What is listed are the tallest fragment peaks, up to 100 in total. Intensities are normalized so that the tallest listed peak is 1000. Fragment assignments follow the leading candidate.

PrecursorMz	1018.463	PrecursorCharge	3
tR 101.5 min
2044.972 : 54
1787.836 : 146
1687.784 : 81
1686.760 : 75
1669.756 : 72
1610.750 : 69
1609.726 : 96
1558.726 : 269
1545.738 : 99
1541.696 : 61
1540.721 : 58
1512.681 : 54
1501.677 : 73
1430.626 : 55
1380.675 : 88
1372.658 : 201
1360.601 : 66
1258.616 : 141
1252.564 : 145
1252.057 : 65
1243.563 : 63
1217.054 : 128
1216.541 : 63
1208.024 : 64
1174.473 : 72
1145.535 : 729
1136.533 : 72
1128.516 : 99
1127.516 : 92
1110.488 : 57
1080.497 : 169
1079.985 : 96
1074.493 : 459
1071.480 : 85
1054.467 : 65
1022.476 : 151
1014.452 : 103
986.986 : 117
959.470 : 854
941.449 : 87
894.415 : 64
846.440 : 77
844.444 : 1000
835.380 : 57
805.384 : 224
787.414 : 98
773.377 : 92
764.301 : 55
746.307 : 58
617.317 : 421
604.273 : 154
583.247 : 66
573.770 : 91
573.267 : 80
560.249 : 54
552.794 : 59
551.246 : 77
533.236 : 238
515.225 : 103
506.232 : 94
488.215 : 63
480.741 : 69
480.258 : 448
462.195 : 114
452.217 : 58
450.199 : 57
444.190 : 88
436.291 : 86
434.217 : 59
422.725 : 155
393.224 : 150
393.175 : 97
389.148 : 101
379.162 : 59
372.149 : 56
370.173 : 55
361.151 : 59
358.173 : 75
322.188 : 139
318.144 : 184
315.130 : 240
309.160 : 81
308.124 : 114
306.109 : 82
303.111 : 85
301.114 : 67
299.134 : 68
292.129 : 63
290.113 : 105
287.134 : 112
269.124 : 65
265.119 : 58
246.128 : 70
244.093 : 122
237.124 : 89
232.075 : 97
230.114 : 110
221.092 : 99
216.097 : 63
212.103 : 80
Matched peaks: 322.188 y2 +FR, 393.224 y3 +A, 480.258 y4 +S, 617.317 y5 +H, 309.160 y5²⁺, 787.414 y7 +GI, 844.444 y8 +G, 422.725 y8²⁺, 959.470 y9 +N[Deamidated], 1074.493 y10 +D, 1145.535 y11 +A, 573.267 y11²⁺, 1258.616 y12 +I, 1372.658 y13 +N, 1501.677 y14 +E, 1558.726 y15 +G, 1686.760 y16 +Q, 1787.836 y17 +T, 894.415 y17²⁺, 1022.476 y20²⁺ +GAQ, 1079.985 y21²⁺ +D, 1136.533 y22²⁺ +I, 1216.541 y23²⁺ +C[Carbamidomethyl], 1252.057 y24²⁺ +A, 393.175 b4, 551.246 b6 +SA, 941.449 y9-H2O, 1127.516 y11-H2O, 1128.516 y11-NH3, 1540.721 y15-H2O, 1541.696 y15-NH3, 1669.756 y16-NH3, 835.380 y16-NH3²⁺, 1071.480 y21-NH3²⁺, 1208.024 y23-NH3²⁺, 1243.563 y24-NH3²⁺, 318.144 b3-H2O, 462.195 b5-H2O, 533.236 b6-H2O, 604.273 b7-H2O, 764.301 b8-H2O, 212.103 QT-H2O internal, 216.097 GSA internal, 221.092 YG internal, 230.114 QT internal, 232.075 AC[Carbamidomethyl] internal, 237.124 TY-CO internal, 244.093 EN internal, 265.119 TY internal, 269.124 TQG-H2O internal, 287.134 TQG internal, 290.113 YGS-H2O internal, 301.114 GEN internal, 303.111 AAC[Carbamidomethyl] internal, 308.124 YGS internal, 315.130 QGE internal, 358.173 QTQ internal, 372.149 DGAQ internal, 379.162 YGSA internal, 389.148 C[Carbamidomethyl]ID internal, 573.770 y11²⁺ 13C, 1252.564 y24²⁺ 13C
Suggested sequence: ATYGSAAC[Carbamidomethyl]IDGAQTQGENIADN[Deamidated]GGIHSAFR
ID confidence: 0.99
Molecular formula: C126H193N39O48S
Calculated mass: 3052.3581 Da
Bond coverage: 21 of 29
Protein: Peptidase_M13_N domain-containing protein (nep-17, O45569)
Position in protein: 711-740
Neutral mass: 3052.367 Da
Order not shown by the fragments: A1-G4, S5-A6, G11-Q13, G24-I25, F29-R30

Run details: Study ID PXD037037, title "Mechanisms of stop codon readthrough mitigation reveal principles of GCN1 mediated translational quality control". The study covers Caenorhabditis elegans and Homo sapiens. The protease used was trypsin. Instrument and fragmentation method: Q Exactive HF, HCD.